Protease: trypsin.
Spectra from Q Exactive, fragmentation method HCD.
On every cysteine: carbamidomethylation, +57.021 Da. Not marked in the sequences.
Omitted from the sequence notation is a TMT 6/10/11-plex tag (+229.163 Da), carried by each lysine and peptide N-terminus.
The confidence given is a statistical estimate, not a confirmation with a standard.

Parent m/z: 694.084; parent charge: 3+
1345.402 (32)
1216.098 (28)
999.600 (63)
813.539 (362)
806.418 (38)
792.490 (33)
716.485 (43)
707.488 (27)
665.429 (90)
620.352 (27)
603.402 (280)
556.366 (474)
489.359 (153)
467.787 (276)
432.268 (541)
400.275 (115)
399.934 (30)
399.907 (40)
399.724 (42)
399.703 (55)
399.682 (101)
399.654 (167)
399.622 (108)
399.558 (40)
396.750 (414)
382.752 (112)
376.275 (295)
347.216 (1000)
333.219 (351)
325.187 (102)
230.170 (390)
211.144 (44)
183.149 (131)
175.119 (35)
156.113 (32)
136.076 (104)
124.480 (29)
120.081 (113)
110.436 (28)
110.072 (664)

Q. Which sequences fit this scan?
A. GIVGHVAAFGEPLNIK (0.99)

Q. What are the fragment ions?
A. {"immonium H": 110.072, "immonium F": 120.081, "int(PL-CO)": 183.149, "int(PL)": 211.144, "tag ion": 230.170, "int(PLN)": 325.187, "b5++": 347.216, "y1+": 376.275, "b6++": 396.750, "b2+": 400.275, "b7++": 432.268, "b8++": 467.787, "y2+": 489.359, "b4+": 556.366, "y3+": 603.402, "y4+": 716.485, "b6+": 792.490, "y5+": 813.539, "y7+": 999.600}